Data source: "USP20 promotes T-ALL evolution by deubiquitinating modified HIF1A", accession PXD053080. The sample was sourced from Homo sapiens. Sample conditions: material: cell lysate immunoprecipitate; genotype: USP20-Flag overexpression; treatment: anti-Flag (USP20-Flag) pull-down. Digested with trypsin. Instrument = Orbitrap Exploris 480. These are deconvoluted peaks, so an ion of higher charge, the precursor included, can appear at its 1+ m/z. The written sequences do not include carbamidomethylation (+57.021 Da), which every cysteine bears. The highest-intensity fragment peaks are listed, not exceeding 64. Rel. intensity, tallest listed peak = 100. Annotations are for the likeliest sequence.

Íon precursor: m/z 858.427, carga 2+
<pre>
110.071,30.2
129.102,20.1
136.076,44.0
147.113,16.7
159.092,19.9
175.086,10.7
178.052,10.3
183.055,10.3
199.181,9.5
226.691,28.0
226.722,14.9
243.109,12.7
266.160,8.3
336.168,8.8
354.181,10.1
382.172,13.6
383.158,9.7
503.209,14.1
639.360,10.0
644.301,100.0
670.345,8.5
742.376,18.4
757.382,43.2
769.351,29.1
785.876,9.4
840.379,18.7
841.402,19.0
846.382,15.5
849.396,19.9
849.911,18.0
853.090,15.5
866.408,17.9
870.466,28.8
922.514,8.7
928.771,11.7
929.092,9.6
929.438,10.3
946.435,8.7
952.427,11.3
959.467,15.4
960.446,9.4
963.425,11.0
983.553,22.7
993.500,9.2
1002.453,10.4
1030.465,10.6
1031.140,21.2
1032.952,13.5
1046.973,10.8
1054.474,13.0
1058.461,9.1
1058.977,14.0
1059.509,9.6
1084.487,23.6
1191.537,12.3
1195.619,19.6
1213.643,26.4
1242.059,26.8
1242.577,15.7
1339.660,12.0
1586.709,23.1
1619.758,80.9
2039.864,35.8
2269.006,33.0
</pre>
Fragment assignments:
644.301,y6
757.382,y7
870.466,y8
983.553,y9
1213.643,y11
503.209,b5
846.382,b8
959.467,b9
1195.619,y11-H2O
849.911,precursor-NH3²⁺
Best match: SSQAETELLIPDEAGR (prob. 0.80)
Observed mass: 1714.839 Da